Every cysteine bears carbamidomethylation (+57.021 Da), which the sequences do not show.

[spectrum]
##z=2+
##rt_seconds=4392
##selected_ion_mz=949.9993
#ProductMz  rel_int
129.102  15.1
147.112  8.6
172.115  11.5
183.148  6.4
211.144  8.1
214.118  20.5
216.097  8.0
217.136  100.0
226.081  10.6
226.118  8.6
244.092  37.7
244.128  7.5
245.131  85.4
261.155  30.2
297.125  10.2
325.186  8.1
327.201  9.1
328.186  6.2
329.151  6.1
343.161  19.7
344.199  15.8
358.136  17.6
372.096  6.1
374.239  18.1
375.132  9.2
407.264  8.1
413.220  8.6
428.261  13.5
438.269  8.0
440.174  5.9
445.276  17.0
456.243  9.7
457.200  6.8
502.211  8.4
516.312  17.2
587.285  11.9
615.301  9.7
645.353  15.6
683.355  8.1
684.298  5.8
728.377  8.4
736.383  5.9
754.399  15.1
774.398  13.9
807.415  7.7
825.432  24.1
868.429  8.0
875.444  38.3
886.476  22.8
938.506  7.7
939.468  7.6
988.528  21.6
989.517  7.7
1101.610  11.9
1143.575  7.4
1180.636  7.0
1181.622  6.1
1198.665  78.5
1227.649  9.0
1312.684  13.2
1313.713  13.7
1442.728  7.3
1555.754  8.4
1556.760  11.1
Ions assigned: y1 +K at 147.11, y2 +N at 261.16, y3 +L at 374.24, y4 +A at 445.28, y5 +A at 516.31, y6 +E at 645.35, y7 +E at 774.40, y8 +T at 875.44, y9 +L at 988.53, y10 +L at 1101.61, y11 +P at 1198.67, b2 +ML at 245.13, b3 +V at 344.20, b5 +NE at 587.29, y1-18 at 129.10, y2-17 at 244.13, b6-17 at 684.30, a2 at 217.14, PL-28 internal at 183.15, PL internal at 211.14, VN internal at 214.12, NE-28 internal at 216.10, NE-18 internal at 226.08, NE internal at 244.09, NPL internal at 325.19, LVN internal at 327.20, VNE internal at 343.16, NEN internal at 358.14, NPLL internal at 438.27, LVNE internal at 456.24, VNEN internal at 457.20, PLLTEE internal at 683.36
Best hit: MLVNENPLLTEEAALNK (almost certain, 99%)
Chemical formula: C82H139N21O28S | Error: +1.1 ppm | Share of listed intensity explained: 69% | Bonds covered: 14 of 16 | Protein match: Ankyrin repeat and MYND domain-containing protein 2 (ANKMY2, Q8IV38) | Location: 180-196 | Precursor neutral mass: 1897.984 Da | Stretches of unproven order: M1-L2, N4-E5

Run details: The biological source of the sample is Homo sapiens. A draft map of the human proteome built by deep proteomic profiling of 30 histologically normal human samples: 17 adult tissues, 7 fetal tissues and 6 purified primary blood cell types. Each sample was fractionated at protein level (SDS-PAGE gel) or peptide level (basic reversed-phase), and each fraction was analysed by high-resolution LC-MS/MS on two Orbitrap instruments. Recorded for this sample: clinical group: histologically normal; time: adult; material: B cells; extract: basic reversed-phase peptide fractionation; method: basic reversed-phase fractionation, LTQ Orbitrap Elite; fraction: 11. Fragmentation used: HCD.